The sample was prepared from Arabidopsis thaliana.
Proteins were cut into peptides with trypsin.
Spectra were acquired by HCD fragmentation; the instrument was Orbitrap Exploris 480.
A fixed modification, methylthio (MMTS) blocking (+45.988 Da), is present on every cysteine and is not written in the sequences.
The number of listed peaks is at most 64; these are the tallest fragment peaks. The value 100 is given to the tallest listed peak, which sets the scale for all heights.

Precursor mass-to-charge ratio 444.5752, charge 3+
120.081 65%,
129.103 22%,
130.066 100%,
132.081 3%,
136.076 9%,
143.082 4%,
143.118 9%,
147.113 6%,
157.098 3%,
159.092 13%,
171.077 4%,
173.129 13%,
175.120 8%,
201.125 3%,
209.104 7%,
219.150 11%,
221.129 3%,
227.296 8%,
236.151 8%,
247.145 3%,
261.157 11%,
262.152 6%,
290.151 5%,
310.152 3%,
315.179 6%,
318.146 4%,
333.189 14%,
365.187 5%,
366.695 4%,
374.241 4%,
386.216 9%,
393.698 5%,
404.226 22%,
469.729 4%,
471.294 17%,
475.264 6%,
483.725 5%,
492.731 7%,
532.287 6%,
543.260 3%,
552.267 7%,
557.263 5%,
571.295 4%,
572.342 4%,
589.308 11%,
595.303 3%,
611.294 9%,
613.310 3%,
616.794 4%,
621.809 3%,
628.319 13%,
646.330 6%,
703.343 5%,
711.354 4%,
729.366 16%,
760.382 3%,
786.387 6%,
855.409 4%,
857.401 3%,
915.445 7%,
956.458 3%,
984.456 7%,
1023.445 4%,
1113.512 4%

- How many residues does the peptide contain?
  Length: 12 residues.

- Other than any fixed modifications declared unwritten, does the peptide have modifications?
  No modification to report.

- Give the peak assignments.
  147.113,y(1)+ +K
261.157,y(2)+ +N
374.241,y(3)+ +L
471.294,y(4)+ +P
236.151,y(4)++
572.342,y(5)+ +T
157.098,b(2)+ +GV
613.310,b(6)+
760.382,b(7)+ +F
475.264,y(8)-H2O++
595.303,b(6)-H2O+
129.103,a(2)+
310.152,int(AHT)
120.081,Imm-F

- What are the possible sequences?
  GVAHTFFTPLNK (prob. 0.99)

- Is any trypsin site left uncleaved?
  None present.

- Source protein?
  DEAD-box ATP-dependent RNA helicase 5 (RH5, Q9C551), residues 464 to 475 (not unique: other genes encoding it, 1).